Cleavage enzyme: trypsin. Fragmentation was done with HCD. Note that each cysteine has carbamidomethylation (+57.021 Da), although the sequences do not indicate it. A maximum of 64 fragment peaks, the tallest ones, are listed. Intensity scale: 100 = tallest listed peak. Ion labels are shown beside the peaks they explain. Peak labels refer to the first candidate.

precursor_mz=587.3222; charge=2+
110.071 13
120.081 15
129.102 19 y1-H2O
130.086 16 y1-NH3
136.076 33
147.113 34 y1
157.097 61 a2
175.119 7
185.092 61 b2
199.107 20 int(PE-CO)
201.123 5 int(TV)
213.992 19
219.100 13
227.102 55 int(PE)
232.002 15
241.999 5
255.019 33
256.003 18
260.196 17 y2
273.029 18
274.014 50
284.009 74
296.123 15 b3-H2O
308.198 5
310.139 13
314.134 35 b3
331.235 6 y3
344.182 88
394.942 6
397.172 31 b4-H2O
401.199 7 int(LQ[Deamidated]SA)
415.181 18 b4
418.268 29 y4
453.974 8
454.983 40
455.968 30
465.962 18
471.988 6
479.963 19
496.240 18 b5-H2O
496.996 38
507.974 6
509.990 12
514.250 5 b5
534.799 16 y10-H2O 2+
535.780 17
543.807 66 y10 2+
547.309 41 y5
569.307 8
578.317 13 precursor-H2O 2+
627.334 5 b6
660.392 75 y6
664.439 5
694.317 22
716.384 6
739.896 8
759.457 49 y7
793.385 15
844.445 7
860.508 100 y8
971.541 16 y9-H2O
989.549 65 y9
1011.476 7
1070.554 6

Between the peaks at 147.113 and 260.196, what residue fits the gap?
Gap 113.083: leucine or isoleucine (L/I), residue mass 113.084.

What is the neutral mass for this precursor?
1172.630 Da, calculated as (m/z − 1.00728) × 2.

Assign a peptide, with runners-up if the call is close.
SPETVLQ[Deamidated]SAIK (secure)

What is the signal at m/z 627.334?
The identity of the m/z 627.334 peak is b6: the first 6 residues (SPETVL), charge 1+.

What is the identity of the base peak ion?
Peak m/z 860.508 -> y8: the last 8 residues (TVLQSAIK), charge 1+.

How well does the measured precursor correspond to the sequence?
theoretical_mz=587.3217; error=+0.8 ppm.

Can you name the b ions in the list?
b2, b3, b4, b5 and b6.